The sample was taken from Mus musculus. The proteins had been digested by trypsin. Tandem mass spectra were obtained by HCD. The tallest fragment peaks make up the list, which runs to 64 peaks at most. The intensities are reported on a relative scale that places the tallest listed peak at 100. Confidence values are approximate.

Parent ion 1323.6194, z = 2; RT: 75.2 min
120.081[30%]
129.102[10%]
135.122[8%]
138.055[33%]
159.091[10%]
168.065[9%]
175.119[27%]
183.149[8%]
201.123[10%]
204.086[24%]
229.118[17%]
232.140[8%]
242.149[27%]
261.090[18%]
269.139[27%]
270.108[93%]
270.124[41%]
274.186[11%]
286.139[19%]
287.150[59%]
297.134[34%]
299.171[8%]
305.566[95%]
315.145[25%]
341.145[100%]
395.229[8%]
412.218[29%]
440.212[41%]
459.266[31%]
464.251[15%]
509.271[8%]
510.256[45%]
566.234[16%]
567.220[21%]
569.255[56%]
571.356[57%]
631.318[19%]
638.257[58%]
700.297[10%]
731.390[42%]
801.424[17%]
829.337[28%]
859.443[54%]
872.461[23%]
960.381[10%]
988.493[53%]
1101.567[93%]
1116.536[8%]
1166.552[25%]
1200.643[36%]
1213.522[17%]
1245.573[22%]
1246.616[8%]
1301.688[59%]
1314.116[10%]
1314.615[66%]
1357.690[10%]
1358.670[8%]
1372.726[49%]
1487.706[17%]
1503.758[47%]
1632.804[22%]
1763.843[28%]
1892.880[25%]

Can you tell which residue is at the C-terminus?
Arginine (R).

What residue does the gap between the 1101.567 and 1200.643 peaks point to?
The gap comes to 99.076. The residue that fits is valine (V), residue mass 99.068.

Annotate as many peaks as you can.
175.12,y1 +R
274.19,y2 +V
571.36,y5 +PSI
731.39,y6 +C[Carbamidomethyl]
859.44,y7 +Q
988.49,y8 +E
1101.57,y9 +L
1200.64,y10 +V
1301.69,y11 +T
1372.73,y12 +A
1503.76,y13 +M
1632.80,y14 +E
1763.84,y15 +M
1892.88,y16 +E
1166.55,y21^2
315.15,b2 +QW
297.13,b2-H2O
566.23,b5-H2O
567.22,b5-NH3
638.26,b6-NH3
287.15,a2
1314.62,prec-H2O^2
201.12,int. TV
229.12,int. VE
261.09,int. EM
270.11,int. PGD
286.14,int. DAV
341.15,int. PGDA
440.21,int. PGDAV
569.26,int. PGDAVE
159.09,immonium W

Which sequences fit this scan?
1. QWPGDAVEMEMATVLEQC[Carbamidomethyl]PSIVR (99%)

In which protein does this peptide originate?
Tropomodulin-4 (Tmod4, Q9JLH8), residues 292 to 314.

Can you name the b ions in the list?
b2.

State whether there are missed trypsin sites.
There are none.